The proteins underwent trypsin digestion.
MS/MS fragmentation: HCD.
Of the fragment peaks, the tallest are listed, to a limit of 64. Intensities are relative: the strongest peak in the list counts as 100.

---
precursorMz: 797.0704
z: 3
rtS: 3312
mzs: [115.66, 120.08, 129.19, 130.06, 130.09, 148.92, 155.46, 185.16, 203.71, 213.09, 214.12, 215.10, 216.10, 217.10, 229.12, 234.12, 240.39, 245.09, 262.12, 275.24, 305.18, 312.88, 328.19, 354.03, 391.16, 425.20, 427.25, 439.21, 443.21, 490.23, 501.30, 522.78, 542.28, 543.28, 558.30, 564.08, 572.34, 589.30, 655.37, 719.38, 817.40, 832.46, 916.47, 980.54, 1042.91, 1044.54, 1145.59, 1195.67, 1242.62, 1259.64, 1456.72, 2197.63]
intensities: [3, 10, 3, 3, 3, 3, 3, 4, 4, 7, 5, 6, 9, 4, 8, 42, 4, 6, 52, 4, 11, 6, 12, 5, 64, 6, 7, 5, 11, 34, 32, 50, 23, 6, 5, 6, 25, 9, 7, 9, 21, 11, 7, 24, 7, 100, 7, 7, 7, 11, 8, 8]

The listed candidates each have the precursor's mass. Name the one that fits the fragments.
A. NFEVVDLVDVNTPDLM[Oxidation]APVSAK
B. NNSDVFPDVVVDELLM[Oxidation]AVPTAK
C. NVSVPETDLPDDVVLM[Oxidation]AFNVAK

Choice A, NFEVVDLVDVNTPDLM[Oxidation]APVSAK.

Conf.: secure, 99%
Fragment matches: 120.08 -> F immonium, 130.09 -> y1-NH3, 213.09 -> internal PD, 214.12 -> internal VN, 215.10 -> internal VD, 216.10 -> internal NT, 229.12 -> internal EV, 234.12 -> a2, 245.09 -> b2-NH3, 262.12 -> b2, 305.18 -> y3, 328.19 -> internal EVV, 391.16 -> b3, 427.25 -> internal VVDL, 443.21 -> internal EVVD, 490.23 -> b4, 501.30 -> y5, 522.78 -> y10^2, 572.34 -> y6, 589.30 -> b5, 719.38 -> y7, 817.40 -> b7, 832.46 -> y8, 916.47 -> b8, 980.54 -> y10-CH4SO, 1044.54 -> y10, 1145.59 -> y11, 1259.64 -> y12